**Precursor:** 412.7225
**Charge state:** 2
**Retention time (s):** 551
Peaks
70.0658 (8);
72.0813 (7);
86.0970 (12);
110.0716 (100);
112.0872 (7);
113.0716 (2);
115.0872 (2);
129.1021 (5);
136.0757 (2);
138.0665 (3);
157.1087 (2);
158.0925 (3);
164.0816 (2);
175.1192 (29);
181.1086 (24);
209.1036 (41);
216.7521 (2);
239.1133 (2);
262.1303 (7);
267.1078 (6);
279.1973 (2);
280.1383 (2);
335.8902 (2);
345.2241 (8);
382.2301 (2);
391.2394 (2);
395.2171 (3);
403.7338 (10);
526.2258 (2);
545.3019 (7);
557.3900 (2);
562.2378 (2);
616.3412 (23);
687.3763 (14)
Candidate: HAAAELGR
Conf.: secure, 99%
Lower-ranked matches: none found
Mods: none; Elemental formula: C34H57N13O11; Precursor error: +0.5 ppm; Bond coverage: 5 of 7; Order not shown by the fragments: A4-E5, L6-G7
Identified fragments: [(110.0716, "Imm-H"), (209.1036, "b2"), (175.1192, "y1"), (181.1086, "a2"), (616.3412, "y6"), (687.3763, "y7"), (86.0970, "Imm-L/I"), (345.2241, "y3"), (545.3019, "y5"), (262.1303, "b3-H2O"), (112.0872, "Imm-R-NH3"), (158.0925, "y1-NH3"), (280.1383, "b3"), (157.1087, "y1-H2O")]

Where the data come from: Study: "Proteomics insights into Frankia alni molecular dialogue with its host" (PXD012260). Sample from Frankia alni ACN14a. Sample details: strain: ACN14a. Enzymatic digestion was performed using trypsin. Analysis was carried out on Q Exactive.